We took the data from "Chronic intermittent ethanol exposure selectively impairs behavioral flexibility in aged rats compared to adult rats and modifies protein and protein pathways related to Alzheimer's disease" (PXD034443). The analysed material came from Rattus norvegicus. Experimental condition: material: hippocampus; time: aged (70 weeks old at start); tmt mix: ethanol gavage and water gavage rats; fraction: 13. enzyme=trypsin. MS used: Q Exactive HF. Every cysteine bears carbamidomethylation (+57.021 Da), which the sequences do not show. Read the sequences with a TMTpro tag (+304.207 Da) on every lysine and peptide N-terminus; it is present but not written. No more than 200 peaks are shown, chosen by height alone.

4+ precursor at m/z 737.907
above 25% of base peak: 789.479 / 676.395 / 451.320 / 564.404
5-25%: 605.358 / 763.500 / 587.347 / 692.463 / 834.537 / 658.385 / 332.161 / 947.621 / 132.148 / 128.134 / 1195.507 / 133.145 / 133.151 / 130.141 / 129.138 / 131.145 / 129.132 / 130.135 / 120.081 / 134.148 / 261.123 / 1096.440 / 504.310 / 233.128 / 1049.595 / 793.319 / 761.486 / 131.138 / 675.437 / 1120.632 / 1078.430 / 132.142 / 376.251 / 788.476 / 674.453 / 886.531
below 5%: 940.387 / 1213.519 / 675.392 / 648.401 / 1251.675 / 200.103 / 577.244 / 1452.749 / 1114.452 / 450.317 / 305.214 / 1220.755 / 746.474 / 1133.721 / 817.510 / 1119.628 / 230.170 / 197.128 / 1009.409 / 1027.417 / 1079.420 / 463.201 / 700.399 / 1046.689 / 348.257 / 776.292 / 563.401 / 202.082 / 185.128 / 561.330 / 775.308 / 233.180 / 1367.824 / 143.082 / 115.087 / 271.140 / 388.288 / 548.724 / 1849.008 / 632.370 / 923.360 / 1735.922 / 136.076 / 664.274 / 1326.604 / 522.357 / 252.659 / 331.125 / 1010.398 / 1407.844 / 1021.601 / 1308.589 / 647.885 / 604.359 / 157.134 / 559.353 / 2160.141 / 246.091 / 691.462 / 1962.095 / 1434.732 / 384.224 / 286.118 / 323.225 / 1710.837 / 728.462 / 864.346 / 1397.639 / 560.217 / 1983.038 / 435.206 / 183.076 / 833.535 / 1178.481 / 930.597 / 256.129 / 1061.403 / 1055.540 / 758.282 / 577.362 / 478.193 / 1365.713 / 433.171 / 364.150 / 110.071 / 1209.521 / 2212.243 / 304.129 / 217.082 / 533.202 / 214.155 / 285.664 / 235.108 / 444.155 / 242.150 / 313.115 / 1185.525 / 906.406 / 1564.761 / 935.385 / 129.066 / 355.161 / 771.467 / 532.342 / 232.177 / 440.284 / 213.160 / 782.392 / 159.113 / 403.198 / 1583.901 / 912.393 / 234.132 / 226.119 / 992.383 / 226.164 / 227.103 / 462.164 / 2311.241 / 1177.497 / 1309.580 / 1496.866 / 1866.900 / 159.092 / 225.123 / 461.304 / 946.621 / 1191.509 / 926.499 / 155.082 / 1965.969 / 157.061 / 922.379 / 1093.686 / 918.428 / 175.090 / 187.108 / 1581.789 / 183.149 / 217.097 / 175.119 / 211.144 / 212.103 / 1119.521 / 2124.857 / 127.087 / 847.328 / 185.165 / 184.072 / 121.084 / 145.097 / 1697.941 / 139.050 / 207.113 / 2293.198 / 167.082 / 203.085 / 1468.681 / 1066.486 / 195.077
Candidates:
#1 AQTALPYAMNSEFSSVLAAQLK 99%
Formula: C120[13C]14H216N28[15N]4O39S
Theoretical neutral mass: 2947.5974 Da
Explained intensity: 81%
Backbone bonds with an ion: 21 of 21
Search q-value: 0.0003
Stretches of unproven order: none
Fragment ions:
789.479  b5
676.395  b4
451.320  y1
564.404  y2
605.358  b3
763.500  y4
587.347  b3-18
692.463  y3
834.537  y5
658.385  b4-18
332.161  internal PYA
947.621  y6
132.148  reporter
128.134  reporter
133.145  reporter
133.151  reporter
130.141  reporter
129.138  reporter
131.145  reporter
129.132  reporter
130.135  reporter
120.081  imm F
134.148  reporter
261.123  internal PY
504.310  b2
233.128  internal PY-28
1049.595  b7
761.486  a5
131.138  reporter
675.437  y3-17
1120.632  b8
132.142  reporter
376.251  b1
674.453  y3-18
886.531  b6
648.401  a4
1251.675  b9
200.103  internal AQ
577.244  internal PYAMN
1452.749  b11
305.214  intact tag
1220.755  y9
746.474  y4-17
1133.721  y8
817.510  y5-17
463.201  internal PYAM
1046.689  y7
348.257  a1
202.082  internal NS
185.128  internal AL
1367.824  y10
143.082  internal AA
115.087  internal AA-28
271.140  internal AAQ
136.076  imm Y
664.274  internal PYAMNS
331.125  internal NSE
1021.601  a7
157.134  internal AL-28
2160.141  y17
246.091  internal MN
1434.732  b11-18
384.224  internal LAAQ
1710.837  b13-18
930.597  y6-17
577.362  a3
478.193  internal NSEF
1365.713  b10
364.150  internal SEF
217.082  internal SE
214.155  internal QL-28
235.108  internal YA
242.150  internal QL
313.115  internal NSE-18
1564.761  b12-17
771.467  b5-18
213.160  internal VL
159.113  internal SV-28
1583.901  y12
234.132  internal PY-28 isotope
226.164  y1^2+
462.164  internal MNSE
1496.866  y11
175.090  internal AM-28
187.108  internal SV
1581.789  b12
183.149  internal LP-28
211.144  internal LP
185.165  internal VL-28
184.072  internal NS-18
121.084  imm F isotope
1697.941  y13
207.113  internal YA-28
203.085  internal AM